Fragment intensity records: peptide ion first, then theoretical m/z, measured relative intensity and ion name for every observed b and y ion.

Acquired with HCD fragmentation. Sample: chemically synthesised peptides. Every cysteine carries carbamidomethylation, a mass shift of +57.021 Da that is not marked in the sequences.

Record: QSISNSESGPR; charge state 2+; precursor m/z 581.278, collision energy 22
m/z 216.098 intensidad 333 [b2+]
m/z 272.172 intensidad 167 [y2+]
m/z 329.193 intensidad 500 [y3+]
m/z 416.225 intensidad 583 [y4+]
m/z 473.733 intensidad 167 [y9++]
m/z 545.268 intensidad 333 [y5+]
m/z 632.300 intensidad 667 [y6+]
m/z 746.332 intensidad 500 [b7+]
m/z 833.364 intensidad 1000 [b8+]
m/z 946.459 intensidad 417 [y9+]
m/z 1033.491 intensidad 83 [y10+]

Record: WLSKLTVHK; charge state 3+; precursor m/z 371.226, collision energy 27
m/z 142.589 intensidad 30 [y2++]
m/z 147.113 intensidad 430 [y1+]
m/z 192.124 intensidad 30 [y3++]
m/z 242.648 intensidad 90 [y4++]
m/z 284.172 intensidad 740 [y2+]
m/z 299.190 intensidad 80 [y5++]
m/z 300.171 intensidad 70 [b2+]
m/z 363.237 intensidad 280 [y6++]
m/z 383.240 intensidad 420 [y3+]
m/z 387.203 intensidad 30 [b3+]
m/z 406.753 intensidad 920 [y7++]
m/z 463.295 intensidad 1000 [y8++]
m/z 483.282 intensidad 60 [b8++]
m/z 484.288 intensidad 990 [y4+]
m/z 597.372 intensidad 950 [y5+]
m/z 725.467 intensidad 180 [y6+]
m/z 812.499 intensidad 190 [y7+]

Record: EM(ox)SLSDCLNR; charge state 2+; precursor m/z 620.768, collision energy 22
m/z 175.119 intensidad 70 [y1+]
m/z 277.085 intensidad 170 [b2+]
m/z 289.162 intensidad 190 [y2+]
m/z 364.117 intensidad 60 [b3+]
m/z 402.246 intensidad 80 [y3+]
m/z 439.213 intensidad 30 [y7++]
m/z 477.201 intensidad 50 [b4+]
m/z 482.729 intensidad 80 [y8++]
m/z 556.247 intensidad 40 [y9++]
m/z 562.277 intensidad 170 [y4+]
m/z 564.233 intensidad 20 [b5+]
m/z 677.304 intensidad 330 [y5+]
m/z 679.260 intensidad 20 [b6+]
m/z 764.336 intensidad 1000 [y6+]
m/z 877.420 intensidad 130 [y7+]
m/z 964.452 intensidad 400 [y8+]

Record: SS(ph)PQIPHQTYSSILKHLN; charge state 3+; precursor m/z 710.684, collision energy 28
m/z 133.061 intensidad 50 [y1+]
m/z 246.145 intensidad 50 [y2+]
m/z 255.038 intensidad 80 [b2+]
m/z 369.237 intensidad 10 [y6++]
m/z 383.204 intensidad 140 [y3+]
m/z 412.753 intensidad 20 [y7++]
m/z 456.269 intensidad 60 [y8++]
m/z 480.149 intensidad 90 [b4+]
m/z 511.299 intensidad 90 [y4+]
m/z 537.801 intensidad 20 [y9++]
m/z 588.325 intensidad 30 [y10++]
m/z 593.233 intensidad 30 [b5+]
m/z 624.383 intensidad 140 [y5+]
m/z 652.354 intensidad 80 [y11++]
m/z 720.883 intensidad 90 [y12++]
m/z 737.467 intensidad 50 [y6+]
m/z 769.410 intensidad 1000 [y13++]
m/z 824.499 intensidad 90 [y7+]
m/z 825.952 intensidad 170 [y14++]
m/z 889.981 intensidad 100 [y15++]
m/z 911.531 intensidad 140 [y8+]
m/z 938.507 intensidad 140 [y16++]
m/z 1074.594 intensidad 70 [y9+]
m/z 1175.642 intensidad 80 [y10+]
m/z 1303.700 intensidad 30 [y11+]
m/z 1537.812 intensidad 10 [y13+]